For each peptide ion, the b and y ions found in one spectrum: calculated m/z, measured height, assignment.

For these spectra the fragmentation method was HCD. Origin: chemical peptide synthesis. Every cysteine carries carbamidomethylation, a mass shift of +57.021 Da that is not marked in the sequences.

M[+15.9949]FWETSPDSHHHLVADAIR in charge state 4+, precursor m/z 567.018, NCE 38
175.119  48% "y1", 288.203  3% "y2", 295.111  32% "b2", 359.240  85% "y3", 447.761  14% "y8++", 474.267  27% "y4"
481.190  29% "b3", 489.920  9% "y13+++", 516.291  24% "y9++", 545.304  100% "y5", 584.820  5% "y10++", 610.233  4% "b4"
628.336  29% "y11++", 644.373  94% "y6", 685.850  20% "y12++", 711.281  13% "b5", 734.376  49% "y13++", 757.457  73% "y7"
777.892  12% "y14++", 828.416  9% "y15++", 894.516  96% "y8", 1031.574  47% "y9", 1255.665  3% "y11"

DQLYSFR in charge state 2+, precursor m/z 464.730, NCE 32
175.119  20% "y1", 244.093  90% "b2", 286.645  2% "y4++", 322.187  11% "y2", 357.177  7% "b3", 409.219  49% "y3"
572.283  100% "y4", 685.367  91% "y5"

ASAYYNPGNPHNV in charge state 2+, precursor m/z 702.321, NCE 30
159.076  5% "b2", 230.114  11% "b3", 232.129  2% "y2", 367.683  4% "y7++", 369.188  10% "y3", 393.177  14% "b4"
424.704  2% "y8++", 466.241  45% "y4", 556.240  4% "b5", 580.284  5% "y5", 637.305  9% "y6", 670.283  4% "b6"
734.358  100% "y7", 848.401  30% "y8", 1011.464  22% "y9", 1174.528  6% "y10", 1245.565  2% "y11"

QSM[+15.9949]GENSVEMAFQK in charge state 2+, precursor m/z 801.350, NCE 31
147.113  48% "y1", 216.098  22% "b2", 275.171  41% "y2", 363.133  15% "b3", 422.240  76% "y3", 493.277  69% "y4"
624.317  54% "y5", 753.360  100% "y6", 852.428  43% "y7", 939.460  63% "y8", 978.383  6% "b9", 1053.503  94% "y9"
1182.546  17% "y10", 1239.567  61% "y11", 1386.603  15% "y12", 1473.635  4% "y13"

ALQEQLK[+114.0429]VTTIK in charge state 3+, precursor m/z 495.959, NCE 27
147.113  25% "y1", 185.128  60% "b2", 260.197  18% "y2", 313.187  15% "b3", 361.245  26% "y3", 402.253  30% "y6++"
442.230  9% "b4", 458.795  23% "y7++", 462.292  67% "y4", 522.824  10% "y8++", 561.361  100% "y5", 570.288  13% "b5"
587.346  15% "y9++", 651.375  70% "y10++", 683.372  13% "b6", 707.917  26% "y11++", 803.499  53% "y6", 916.583  31% "y7"
925.510  6% "b7", 1044.641  20% "y8", 1173.684  7% "y9"

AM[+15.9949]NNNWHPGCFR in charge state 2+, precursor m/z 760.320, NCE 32
175.119  6% "y1", 219.080  4% "b2", 322.187  3% "y2", 333.123  1% "b3", 447.166  1% "b4", 482.218  3% "y3"
537.240  1% "y8++", 539.240  6% "y4", 561.209  3% "b5", 594.262  2% "y9++", 636.292  100% "y5", 651.283  7% "y10++"
724.801  2% "y11++", 747.288  4% "b6", 773.351  29% "y6", 884.347  10% "b7", 959.430  11% "y7", 1073.473  5% "y8"
1187.516  2% "y9", 1301.559  5% "y10"

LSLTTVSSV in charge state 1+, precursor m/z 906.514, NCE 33
118.086  2% "y1", 201.123  100% "b2", 205.118  14% "y2", 292.150  26% "y3", 314.207  23% "b3", 391.219  6% "y4"
415.255  40% "b4", 492.266  4% "y5", 516.303  15% "b5", 593.314  3% "y6", 615.371  8% "b6", 702.403  4% "b7"